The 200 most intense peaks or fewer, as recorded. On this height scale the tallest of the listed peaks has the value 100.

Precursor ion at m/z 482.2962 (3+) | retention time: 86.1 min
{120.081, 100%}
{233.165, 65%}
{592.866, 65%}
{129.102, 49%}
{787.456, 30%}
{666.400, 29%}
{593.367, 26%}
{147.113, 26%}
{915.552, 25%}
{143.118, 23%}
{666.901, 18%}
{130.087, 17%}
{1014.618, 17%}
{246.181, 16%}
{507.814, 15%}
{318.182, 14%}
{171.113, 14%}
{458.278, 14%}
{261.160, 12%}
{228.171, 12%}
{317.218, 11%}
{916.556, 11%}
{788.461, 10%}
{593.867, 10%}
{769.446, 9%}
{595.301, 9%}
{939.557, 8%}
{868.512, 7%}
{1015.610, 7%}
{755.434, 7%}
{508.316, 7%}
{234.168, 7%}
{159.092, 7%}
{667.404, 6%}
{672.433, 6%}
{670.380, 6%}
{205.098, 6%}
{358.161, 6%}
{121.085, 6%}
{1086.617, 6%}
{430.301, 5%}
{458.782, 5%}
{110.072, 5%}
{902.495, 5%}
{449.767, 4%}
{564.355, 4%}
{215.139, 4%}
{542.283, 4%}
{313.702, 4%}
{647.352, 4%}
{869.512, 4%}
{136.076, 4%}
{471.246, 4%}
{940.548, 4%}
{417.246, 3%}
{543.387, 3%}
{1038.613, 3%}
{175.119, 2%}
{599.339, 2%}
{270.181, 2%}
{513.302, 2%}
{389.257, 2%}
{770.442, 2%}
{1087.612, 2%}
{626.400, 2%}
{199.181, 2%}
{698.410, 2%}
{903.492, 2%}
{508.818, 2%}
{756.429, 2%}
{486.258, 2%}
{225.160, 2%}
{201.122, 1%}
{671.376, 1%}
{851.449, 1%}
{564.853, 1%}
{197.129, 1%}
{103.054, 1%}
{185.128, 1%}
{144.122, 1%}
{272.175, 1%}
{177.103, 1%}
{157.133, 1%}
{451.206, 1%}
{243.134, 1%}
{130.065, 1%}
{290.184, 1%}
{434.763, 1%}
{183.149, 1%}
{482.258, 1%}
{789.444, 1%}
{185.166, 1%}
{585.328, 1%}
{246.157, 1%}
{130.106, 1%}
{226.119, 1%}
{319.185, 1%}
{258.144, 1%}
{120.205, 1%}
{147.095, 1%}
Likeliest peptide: LFGIVKDELLAVK
How sure: confident, 99%
Molecular formula: C69H117N15O18
Calculated monoisotopic mass: 1443.8701 Da
Cleavages seen: 12 of 12
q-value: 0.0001
Protein match: DNA gyrase subunit A (gyrA, A0ABX6ED46)
Protein positions: 499-511
Precursor neutral mass: 1443.867 Da
What each peak is:
147.113,y(1)
246.181,y(2)
317.218,y(3)
430.301,y(4)
543.387,y(5)
672.433,y(6)
787.456,y(7)
915.552,y(8)
458.278,y(8)^2
1014.618,y(9)
507.814,y(9)^2
564.355,y(10)^2
592.866,y(11)^2
666.400,y(12)^2
261.160,b(2)
318.182,b(3)
902.495,b(8)
129.102,y(1)-H2O
130.087,y(1)-NH3
228.171,y(2)-H2O
769.446,y(7)-H2O
449.767,y(8)-NH3^2
233.165,a(2)
290.184,a(3)
143.118,int(GI-CO)
157.133,int(LA-CO)
171.113,int(GI)
177.103,int(FG-CO)
185.128,int(LA)
205.098,int(FG)
215.139,int(EL-CO)
243.134,int(EL)
270.181,int(GIV)
358.161,int(DEL)
471.246,int(DELL)
486.258,int(KDEL)
120.081,imm(F)
121.085,imm(F) isotope
130.106,y(1)-H2O isotope
144.122,int(GI-CO) isotope
234.168,a(2) isotope
319.185,b(3) isotope
458.782,y(8)^2 isotope
508.316,y(9)^2 isotope
508.818,y(9)^2 2nd isotope
564.853,y(10)^2 isotope
593.367,y(11)^2 isotope
593.867,y(11)^2 2nd isotope
666.901,y(12)^2 isotope
667.404,y(12)^2 2nd isotope
788.461,y(7) isotope
903.492,b(8) isotope
916.556,y(8) isotope

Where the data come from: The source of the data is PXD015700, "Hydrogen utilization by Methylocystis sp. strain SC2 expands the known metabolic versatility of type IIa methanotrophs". The specimen is from Methylocystis hydrogenophila. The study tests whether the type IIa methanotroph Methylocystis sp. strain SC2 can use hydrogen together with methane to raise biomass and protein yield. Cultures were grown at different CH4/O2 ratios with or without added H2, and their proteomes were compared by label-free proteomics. Experimental condition: strain: SC2; material: cells. For digestion, trypsin was used. Measurements were performed with Q Exactive as the instrument.